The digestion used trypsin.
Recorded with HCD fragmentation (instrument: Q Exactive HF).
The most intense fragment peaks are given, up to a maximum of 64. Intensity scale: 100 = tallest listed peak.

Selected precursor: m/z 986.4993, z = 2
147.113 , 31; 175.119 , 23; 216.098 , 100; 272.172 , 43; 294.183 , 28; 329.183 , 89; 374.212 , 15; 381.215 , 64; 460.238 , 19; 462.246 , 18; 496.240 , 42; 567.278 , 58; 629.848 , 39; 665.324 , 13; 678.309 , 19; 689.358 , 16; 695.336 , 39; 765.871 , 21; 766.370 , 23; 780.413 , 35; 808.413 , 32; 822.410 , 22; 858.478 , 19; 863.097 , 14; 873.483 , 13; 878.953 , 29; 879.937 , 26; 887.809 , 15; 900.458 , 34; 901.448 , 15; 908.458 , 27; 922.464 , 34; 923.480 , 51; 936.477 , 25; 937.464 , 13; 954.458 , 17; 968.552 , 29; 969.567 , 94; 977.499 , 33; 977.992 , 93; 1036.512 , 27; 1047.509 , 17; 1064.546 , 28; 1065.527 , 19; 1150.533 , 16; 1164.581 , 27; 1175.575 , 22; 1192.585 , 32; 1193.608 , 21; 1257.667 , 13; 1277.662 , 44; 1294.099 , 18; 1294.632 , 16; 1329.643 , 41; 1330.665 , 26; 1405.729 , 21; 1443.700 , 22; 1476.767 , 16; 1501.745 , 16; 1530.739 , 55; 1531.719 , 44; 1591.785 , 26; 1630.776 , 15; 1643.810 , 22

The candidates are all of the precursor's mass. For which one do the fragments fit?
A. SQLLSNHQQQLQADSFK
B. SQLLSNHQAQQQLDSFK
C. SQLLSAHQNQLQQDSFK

Answer: A

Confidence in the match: secure
Peak annotations: y1 147.113 | y2 294.183 | y3 381.215 | y4 496.240 | y5 567.278 | y6 695.336 | y7 808.413 | y8 936.477 | y9 1064.546 | y10 1192.585 | y11 1329.643 | y11^2 665.324 | y12 1443.700 | y13 1530.739 | y13^2 765.871 | y14 1643.810 | y14^2 822.410 | y15^2 878.953 | b2 216.098 | b3 329.183 | b7 780.413 | b8 908.458 | b9 1036.512 | b10 1164.581 | b11 1277.662 | b12 1405.729 | b13 1476.767 | b14 1591.785 | y6-17 678.309 | y8-17^2 460.238 | y9-17 1047.509 | y10-17 1175.575 | prec-18^2 977.499 | prec-17^2 977.992 | y13^2+i 766.370